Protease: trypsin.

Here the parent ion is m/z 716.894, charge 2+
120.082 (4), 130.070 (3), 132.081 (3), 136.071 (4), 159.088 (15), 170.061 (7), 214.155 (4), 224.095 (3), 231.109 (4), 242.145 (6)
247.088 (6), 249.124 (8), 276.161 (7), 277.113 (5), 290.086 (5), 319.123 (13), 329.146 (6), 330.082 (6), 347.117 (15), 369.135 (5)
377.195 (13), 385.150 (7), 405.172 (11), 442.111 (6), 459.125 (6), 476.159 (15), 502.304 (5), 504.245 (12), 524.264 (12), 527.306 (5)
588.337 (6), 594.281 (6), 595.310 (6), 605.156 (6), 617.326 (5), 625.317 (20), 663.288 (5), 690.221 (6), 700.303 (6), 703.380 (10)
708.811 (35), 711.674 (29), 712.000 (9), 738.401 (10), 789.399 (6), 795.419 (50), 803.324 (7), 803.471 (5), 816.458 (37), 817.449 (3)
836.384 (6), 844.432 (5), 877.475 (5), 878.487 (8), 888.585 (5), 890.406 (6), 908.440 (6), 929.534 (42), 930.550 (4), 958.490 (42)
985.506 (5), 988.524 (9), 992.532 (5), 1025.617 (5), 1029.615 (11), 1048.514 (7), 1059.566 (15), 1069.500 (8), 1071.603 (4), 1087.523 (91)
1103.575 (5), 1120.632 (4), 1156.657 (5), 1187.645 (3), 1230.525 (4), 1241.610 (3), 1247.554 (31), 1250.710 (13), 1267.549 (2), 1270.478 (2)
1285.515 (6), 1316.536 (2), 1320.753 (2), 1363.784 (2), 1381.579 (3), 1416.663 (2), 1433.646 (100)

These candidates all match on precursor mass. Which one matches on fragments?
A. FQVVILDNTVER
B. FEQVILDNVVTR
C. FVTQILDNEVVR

FEQVILDNVVTR, labeled B. The number of matched b and y ions is 0 for A, 10 for B and 2 for C.

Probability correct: 99%
Labelled peaks:
* 120.082 = immonium F
* 249.124 = a(2)
* 276.161 = y(2)
* 277.113 = b(2)
* 405.172 = b(3)
* 504.245 = b(4)
* 588.337 = y(5)
* 617.326 = b(5)
* 703.380 = y(6)
* 816.458 = y(7)
* 929.534 = y(8)
* 1156.657 = y(10)
* 1241.610 = b(11)-NH3